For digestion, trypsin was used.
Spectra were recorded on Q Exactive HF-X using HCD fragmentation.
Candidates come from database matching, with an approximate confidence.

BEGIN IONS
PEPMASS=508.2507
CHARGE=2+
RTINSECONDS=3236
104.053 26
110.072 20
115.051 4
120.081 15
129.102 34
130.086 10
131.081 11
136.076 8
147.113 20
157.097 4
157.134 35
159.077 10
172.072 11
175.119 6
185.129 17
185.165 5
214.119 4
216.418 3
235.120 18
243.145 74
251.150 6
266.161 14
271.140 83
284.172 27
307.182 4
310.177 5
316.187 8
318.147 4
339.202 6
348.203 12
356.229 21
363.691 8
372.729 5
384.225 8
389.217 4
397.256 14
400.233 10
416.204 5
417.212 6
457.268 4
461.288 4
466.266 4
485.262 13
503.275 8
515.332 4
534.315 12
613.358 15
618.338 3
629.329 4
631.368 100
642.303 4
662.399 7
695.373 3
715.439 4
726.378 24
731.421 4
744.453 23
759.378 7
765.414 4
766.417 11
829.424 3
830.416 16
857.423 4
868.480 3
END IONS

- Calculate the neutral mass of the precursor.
  Multiplying (m/z − 1.00728) by 2 gives a neutral mass of 1014.487 Da.

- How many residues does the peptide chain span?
  9 residues in total.

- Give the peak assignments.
  y1 +K (147.11); y2 +Y (310.18); y4 +GV (466.27); y5 +Y (629.33); y6 +P (726.38); y6++ (363.69); y7 +M (857.42); b2 +SA (159.08); y1-H2O (129.10); y1-NH3 (130.09); a2 (131.08); imm. M (104.05); imm. Y (136.08)

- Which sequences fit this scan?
  - SAMPYGVYK - 0.99

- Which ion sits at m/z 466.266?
  The peak at m/z 466.266 comes from y4, that is, the last 4 residues (GVYK), charge 1+.

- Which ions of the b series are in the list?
  b2.